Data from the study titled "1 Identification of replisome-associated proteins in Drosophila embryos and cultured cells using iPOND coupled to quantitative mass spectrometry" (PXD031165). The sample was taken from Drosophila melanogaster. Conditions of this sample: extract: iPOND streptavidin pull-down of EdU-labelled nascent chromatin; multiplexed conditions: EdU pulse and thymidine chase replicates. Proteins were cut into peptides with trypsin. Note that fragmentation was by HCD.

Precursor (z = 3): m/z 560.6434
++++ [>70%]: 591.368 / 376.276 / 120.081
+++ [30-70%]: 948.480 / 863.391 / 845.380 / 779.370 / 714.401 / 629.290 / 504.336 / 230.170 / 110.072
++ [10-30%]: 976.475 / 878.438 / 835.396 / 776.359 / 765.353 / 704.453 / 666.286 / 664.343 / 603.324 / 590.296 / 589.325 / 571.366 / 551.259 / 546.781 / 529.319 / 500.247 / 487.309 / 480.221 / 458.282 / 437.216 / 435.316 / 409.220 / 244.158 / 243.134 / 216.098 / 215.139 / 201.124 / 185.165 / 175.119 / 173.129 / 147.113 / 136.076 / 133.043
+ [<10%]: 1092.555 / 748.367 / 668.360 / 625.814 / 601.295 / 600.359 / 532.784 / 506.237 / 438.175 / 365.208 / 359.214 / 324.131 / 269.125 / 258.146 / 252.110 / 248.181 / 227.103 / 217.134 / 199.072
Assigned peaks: y1 = 376.276; y2 = 504.336; y3 = 591.368; y4 = 704.453; b4 = 500.247; b5 = 629.290; b6 = 776.359; b7 = 863.391; b8 = 976.475; y2-NH3 = 487.309; y2-NH3++ = 244.158; b2-NH3 = 269.125; b7-H2O = 845.380; a5 = 601.295; a6 = 748.367; a7 = 835.396; a8 = 948.480; int(SL-CO) = 173.129; int(SL) = 201.124; int(SQ) = 216.098; immonium F = 120.081; intact tag = 230.170
Candidate peptides:
1. ERVDEFSLLSQK(+229.16)	almost certain
Chemical formula: C71[13C]4H123N18[15N]O24
Precursor error: -0.5 ppm
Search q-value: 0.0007
Protein match: HL08109p (Acaa, Q9VL70)
Location: 179-190
Species: Drosophila melanogaster
Neutral mass: 1678.908 Da
Order not shown by the fragments: E1-D4